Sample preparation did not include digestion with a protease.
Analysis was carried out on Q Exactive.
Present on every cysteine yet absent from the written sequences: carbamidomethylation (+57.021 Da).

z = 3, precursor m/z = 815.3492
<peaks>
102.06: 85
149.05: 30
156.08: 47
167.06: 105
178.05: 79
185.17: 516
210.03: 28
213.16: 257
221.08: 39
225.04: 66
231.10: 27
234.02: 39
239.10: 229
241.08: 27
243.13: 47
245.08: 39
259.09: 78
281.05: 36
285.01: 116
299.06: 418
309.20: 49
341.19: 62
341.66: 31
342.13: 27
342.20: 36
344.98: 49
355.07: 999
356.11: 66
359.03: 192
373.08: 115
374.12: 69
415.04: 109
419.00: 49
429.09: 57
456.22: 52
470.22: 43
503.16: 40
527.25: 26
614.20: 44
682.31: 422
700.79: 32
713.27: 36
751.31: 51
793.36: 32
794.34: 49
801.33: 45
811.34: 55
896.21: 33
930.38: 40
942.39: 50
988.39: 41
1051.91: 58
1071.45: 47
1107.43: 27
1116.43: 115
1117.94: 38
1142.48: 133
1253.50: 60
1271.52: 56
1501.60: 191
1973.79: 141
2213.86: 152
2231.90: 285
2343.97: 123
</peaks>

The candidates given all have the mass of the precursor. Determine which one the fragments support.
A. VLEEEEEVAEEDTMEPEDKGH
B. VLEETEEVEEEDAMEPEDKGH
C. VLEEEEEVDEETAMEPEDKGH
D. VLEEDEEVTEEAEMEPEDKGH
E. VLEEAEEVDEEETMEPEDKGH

D
The b and y ion matches total 13 for A, 13 for B, 13 for C, 19 for D and 13 for E.

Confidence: 99%
Annotation: 156.08 [y1] | 341.19 [y3] | 456.22 [y4] | 682.31 [y6] | 341.66 [y6²⁺] | 811.34 [y7] | 942.39 [y8] | 1071.45 [y9] | 1142.48 [y10] | 1271.52 [y11] | 700.79 [y12²⁺] | 1501.60 [y13] | 751.31 [y13²⁺] | 1973.79 [y17] | 1051.91 [y18²⁺] | 1116.43 [y19²⁺] | 213.16 [b2] | 342.20 [b3] | 2231.90 [b19] | 793.36 [y7-H2O] | 794.34 [y7-NH3] | 1253.50 [y11-H2O] | 2213.86 [y19-H2O] | 1107.43 [y19-H2O²⁺] | 185.17 [a2] | 231.10 [int TE] | 241.08 [int EE-H2O] | 243.13 [int LE] | 245.08 [int ED] | 259.09 [int EE] | 342.13 [int PED] | 356.11 [int EED-H2O] | 374.12 [int EED] | 470.22 [int PEDK] | 503.16 [int EEDE] | 527.25 [int PEDKG] | 102.06 [imm. E]